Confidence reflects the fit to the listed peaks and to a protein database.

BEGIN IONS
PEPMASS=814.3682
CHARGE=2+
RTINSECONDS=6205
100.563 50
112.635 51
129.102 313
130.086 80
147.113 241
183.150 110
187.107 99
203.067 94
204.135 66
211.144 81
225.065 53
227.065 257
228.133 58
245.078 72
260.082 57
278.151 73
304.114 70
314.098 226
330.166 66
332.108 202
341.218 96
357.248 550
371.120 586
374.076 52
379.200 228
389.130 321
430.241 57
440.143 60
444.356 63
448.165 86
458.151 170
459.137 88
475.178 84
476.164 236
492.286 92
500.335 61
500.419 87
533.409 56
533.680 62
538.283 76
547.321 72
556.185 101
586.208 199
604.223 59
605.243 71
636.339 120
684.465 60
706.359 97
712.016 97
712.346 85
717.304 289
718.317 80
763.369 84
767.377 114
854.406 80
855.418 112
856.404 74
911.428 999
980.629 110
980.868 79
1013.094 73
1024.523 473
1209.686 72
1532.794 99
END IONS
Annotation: y1 at 147.113, y2 at 278.151, y3 at 379.200, y4 at 492.286, y6 at 636.339, y7 at 767.377, y8 at 854.406, y9 at 911.428, y10 at 1024.523, b2 at 245.078, b3 at 332.108, b4 at 389.130, b5 at 476.164, b6 at 604.223, b7 at 717.304, y1-H2O at 129.102, y1-NH3 at 130.086, b2-H2O at 227.065, b3-H2O at 314.098, b4-H2O at 371.120, b5-H2O at 458.151, b6-H2O at 586.208, a3 at 304.114, a5 at 448.165, int(DS) at 203.067
Best hit: [+42.0106]-SDSGSQLGSMGSLTMK - 0.99
Calculated mass: 1626.7229 Da | Precursor mass error: -0.7 ppm | Taxon: Homo sapiens | Observed mass: 1626.722 Da

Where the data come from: Species of origin: Homo sapiens. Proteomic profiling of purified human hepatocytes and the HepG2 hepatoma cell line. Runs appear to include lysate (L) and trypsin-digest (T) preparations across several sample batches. Recorded for this sample: method: Q Exactive, LC-MS/MS. Peptides were generated by digestion with trypsin. The technique used to fragment the peptides was HCD.